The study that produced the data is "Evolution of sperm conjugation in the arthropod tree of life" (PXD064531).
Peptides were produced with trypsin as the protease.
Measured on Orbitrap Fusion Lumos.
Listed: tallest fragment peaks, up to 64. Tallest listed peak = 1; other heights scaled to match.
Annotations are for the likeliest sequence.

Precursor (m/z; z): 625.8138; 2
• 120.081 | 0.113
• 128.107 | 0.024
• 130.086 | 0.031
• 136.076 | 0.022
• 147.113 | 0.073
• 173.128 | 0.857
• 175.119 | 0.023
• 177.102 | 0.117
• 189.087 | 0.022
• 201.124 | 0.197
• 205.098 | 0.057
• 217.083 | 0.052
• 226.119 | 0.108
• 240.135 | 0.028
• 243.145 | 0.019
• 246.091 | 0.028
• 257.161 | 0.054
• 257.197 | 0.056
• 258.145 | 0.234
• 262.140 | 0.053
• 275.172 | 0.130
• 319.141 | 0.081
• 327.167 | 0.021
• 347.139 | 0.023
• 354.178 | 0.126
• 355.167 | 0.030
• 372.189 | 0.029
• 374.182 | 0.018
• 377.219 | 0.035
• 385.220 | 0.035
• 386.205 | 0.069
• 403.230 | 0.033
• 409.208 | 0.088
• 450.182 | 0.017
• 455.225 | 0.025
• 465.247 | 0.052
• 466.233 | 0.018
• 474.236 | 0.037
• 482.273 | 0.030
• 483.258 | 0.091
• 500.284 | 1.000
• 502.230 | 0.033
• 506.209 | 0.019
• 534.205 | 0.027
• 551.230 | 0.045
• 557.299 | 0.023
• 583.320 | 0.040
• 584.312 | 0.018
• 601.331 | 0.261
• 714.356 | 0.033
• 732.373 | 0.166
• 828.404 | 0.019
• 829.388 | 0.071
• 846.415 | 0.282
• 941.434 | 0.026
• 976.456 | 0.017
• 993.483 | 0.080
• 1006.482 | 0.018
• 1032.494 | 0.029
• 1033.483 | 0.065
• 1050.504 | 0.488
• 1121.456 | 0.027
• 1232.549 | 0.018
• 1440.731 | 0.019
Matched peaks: 147.113: y1, 275.172: y2, 403.230: y3, 500.284: y4, 601.331: y5, 732.373: y6, 846.415: y7, 993.483: y8, 1050.504: y9, 201.124: b2, 258.145: b3, 976.456: b9, 130.086: y1-NH3, 257.161: y2-H2O, 385.220: y3-H2O, 386.205: y3-NH3, 482.273: y4-H2O, 483.258: y4-NH3, 583.320: y5-H2O, 714.356: y6-H2O, 828.404: y7-H2O, 829.388: y7-NH3, 1032.494: y9-H2O, 1033.483: y9-NH3, 240.135: b3-H2O, 502.230: b5-NH3, 173.128: a2, 177.102: internal-GF-CO, 205.098: internal-GF, 226.119: internal-PQ, 246.091: internal-NM, 319.141: internal-GFN, 327.167: internal-TPQ, 347.139: internal-NMT, 354.178: internal-PQQ, 450.182: internal-GFNM, 455.225: internal-TPQQ, 120.081: imm(F)
Shortlist:
#1 SIGFNMTPQQK 99%
Modified residues: none
Molecular formula: C54H87N15O17S
Theoretical neutral mass: 1249.6125 Da
Precursor mass error: +0.4 ppm
Bonds covered: 9 of 10
Order taken from the database: S1-I2